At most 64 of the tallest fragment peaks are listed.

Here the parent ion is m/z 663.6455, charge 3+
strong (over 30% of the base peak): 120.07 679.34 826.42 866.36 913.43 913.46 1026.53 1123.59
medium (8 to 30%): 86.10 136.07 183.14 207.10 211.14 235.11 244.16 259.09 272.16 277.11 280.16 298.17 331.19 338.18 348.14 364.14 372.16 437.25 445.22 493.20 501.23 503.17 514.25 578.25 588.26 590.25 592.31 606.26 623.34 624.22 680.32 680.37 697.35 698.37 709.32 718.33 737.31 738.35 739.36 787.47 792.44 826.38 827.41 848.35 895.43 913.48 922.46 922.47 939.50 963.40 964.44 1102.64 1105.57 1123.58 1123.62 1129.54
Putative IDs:
1) MSFEELEPLSFSFNSPK - near certain
Modified residues: none
Elemental formula: C91H133N19O29S
Monoisotopic mass: 1987.9237 Da
Intensity explained: 40%
Source protein: UvrABC system protein A (uvrA, P56474)
Location: 259-275
Taxon: Helicobacter pylori
Measured neutral mass: 1987.915 Da
Order taken from the database: M1-E5, F13-K17
Annotation: 86.10: imm L/I, 348.14: b3-H2O, 592.31: y5, 624.22: b5, 679.34: y6, 709.32: a6, 737.31: b6, 739.36: y13-NH3^2, 826.42: y7, 848.35: b7-H2O, 866.36: b7, 895.43: y8-H2O, 913.43: y8, 963.40: b8, 1026.53: y9, 1105.57: y10-H2O, 1123.58: y10

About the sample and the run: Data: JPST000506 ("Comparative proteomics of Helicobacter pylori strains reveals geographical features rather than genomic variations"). The sample: organism: Helicobacter pylori. Peptides were produced with trypsin as the protease.